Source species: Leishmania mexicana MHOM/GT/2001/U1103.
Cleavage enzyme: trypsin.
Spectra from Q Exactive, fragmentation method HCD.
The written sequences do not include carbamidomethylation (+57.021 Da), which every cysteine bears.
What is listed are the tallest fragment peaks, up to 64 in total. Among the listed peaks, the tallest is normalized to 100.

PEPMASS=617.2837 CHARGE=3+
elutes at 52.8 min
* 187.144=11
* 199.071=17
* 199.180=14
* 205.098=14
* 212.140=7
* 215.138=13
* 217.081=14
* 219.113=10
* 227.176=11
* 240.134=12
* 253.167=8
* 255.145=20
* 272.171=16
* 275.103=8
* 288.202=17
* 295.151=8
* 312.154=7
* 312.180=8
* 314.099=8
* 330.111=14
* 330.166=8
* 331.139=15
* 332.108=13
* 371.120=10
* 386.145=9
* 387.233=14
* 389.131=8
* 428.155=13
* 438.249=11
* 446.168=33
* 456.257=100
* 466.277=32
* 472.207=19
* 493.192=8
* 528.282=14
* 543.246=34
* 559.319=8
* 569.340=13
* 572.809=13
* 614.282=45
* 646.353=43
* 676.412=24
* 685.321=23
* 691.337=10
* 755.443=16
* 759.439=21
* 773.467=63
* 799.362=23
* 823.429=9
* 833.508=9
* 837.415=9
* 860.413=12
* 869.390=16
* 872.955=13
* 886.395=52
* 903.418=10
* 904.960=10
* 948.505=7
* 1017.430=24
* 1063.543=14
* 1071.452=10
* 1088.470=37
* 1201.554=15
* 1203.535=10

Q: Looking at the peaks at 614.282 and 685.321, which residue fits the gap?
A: Measured gap 71.039 versus residue mass 71.037: a match to alanine (A).

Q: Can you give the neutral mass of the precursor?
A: Mass (neutral) 1848.829 Da, computed as (m/z − 1.00728) × 3.

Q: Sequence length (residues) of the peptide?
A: Length: 17 residues.

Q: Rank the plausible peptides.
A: {"FGDDTLLAMSNAAACHR": 0.99}

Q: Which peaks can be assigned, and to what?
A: 205.098: b2, 295.151: y2-NH3, 312.154: internal-DTL-H2O, 312.180: y2, 314.099: internal-DDT-H2O, 330.166: internal-DTL, 332.108: internal-DDT, 389.131: internal-GDDT, 472.207: y3, 543.246: y4, 614.282: y5, 685.321: y6, 799.362: y7, 886.395: y8, 1017.430: y9, 1071.452: y10-NH3, 1088.470: y10, 1201.554: y11

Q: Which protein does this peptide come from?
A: Leucine-rich repeat protein (LRRP) (LMXM_05_0150, E9AKB9), residues 142 to 158.

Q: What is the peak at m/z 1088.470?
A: mz=1088.470; ion=y10; description=the last 10 residues (AMSNAAACHR), charge 1+

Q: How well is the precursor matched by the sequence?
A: Calculated m/z 617.2822 implies an error of +2.5 ppm.

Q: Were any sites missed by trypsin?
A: Count: 0.